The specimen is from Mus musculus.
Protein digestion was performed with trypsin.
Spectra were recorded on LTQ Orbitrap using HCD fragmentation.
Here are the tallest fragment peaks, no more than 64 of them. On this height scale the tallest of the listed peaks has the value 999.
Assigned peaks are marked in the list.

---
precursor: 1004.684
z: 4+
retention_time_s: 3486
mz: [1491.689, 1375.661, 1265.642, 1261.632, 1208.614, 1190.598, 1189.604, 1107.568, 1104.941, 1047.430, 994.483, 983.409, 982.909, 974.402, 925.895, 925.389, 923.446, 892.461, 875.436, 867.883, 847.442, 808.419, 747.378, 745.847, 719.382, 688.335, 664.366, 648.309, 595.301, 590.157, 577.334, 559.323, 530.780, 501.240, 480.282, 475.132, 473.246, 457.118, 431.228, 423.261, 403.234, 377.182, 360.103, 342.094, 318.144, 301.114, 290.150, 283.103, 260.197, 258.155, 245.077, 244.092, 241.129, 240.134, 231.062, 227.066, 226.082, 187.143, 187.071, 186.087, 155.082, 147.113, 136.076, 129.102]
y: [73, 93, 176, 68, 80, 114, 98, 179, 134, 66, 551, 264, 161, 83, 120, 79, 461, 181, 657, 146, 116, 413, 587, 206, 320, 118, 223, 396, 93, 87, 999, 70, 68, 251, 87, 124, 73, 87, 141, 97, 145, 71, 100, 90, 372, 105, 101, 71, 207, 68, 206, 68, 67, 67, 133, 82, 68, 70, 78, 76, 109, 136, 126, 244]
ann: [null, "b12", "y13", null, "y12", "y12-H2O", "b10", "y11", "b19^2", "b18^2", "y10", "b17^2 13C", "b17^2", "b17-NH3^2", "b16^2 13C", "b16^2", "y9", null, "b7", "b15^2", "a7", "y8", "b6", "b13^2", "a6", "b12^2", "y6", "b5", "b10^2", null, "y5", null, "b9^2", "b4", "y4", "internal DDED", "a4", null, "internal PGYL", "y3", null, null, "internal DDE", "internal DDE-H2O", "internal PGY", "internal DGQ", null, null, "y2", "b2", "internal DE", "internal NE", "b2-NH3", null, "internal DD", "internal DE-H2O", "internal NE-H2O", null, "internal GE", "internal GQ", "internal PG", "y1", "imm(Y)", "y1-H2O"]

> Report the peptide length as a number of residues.
It contains 37 residues.

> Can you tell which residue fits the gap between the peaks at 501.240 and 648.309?
The difference is 147.069, which corresponds to phenylalanine (F), residue mass 147.068.

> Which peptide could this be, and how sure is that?
#1 TRNEFVQKGEADDEDDDEDGQDNQGTLADGSSPGYLK: 99%

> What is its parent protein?
Protein polybromo-1 (Pbrm1, Q8BSQ9), residues 147 to 183.

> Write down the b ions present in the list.
b2, b4, b5, b6, b7, b9, b10, b12, b13, b15, b16, b17, b18 and b19.